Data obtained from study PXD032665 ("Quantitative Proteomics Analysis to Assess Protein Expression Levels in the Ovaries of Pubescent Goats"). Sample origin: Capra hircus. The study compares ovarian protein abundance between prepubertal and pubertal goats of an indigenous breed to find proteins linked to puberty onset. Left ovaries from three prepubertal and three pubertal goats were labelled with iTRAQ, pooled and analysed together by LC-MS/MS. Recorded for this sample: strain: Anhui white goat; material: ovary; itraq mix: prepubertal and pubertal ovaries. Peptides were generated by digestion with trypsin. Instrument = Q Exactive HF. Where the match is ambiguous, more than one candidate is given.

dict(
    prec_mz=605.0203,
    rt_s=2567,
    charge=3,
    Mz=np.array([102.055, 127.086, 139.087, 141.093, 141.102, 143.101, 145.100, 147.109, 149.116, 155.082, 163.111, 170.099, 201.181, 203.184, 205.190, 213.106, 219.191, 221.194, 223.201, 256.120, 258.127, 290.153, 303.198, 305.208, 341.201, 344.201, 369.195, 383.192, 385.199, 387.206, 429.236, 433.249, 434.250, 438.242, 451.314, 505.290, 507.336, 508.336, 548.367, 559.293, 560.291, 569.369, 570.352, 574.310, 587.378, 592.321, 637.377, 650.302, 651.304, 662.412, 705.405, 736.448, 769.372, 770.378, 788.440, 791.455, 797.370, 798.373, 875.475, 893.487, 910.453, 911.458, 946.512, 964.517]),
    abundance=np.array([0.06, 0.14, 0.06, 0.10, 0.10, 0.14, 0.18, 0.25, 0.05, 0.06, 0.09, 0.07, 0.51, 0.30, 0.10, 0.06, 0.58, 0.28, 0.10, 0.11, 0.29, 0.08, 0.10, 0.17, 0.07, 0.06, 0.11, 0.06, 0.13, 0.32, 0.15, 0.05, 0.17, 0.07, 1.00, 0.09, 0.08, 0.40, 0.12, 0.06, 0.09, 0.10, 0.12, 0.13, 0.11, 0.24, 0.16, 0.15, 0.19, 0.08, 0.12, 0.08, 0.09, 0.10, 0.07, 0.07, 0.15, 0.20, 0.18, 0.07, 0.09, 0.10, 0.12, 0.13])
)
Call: [iTRAQ8plex]-EASLTSALVEGK[iTRAQ8plex]
Conf.: 99%
Not ruled out: none in contention
Molecular formula: C65[13C]14H137N19[15N]2O26
Calculated monoisotopic mass: 1812.0454 Da
Error: -3.5 ppm
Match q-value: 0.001
Measured neutral mass: 1812.039 Da
Cleavage: one end was not made by the enzyme
Residues whose order the peaks leave open: T5-S6
Fragment matches: 102.055 is immonium E; 305.208 is whole tag; 434.250 is b1; 451.314 is y1; 505.290 is b2; 508.336 is y2; 574.310 is b3-18; 592.321 is b3; 637.377 is y3; 705.405 is b4; 736.448 is y4; 788.440 is b5-18; 875.475 is b6-18; 893.487 is b6; 946.512 is b7-18; 964.517 is b7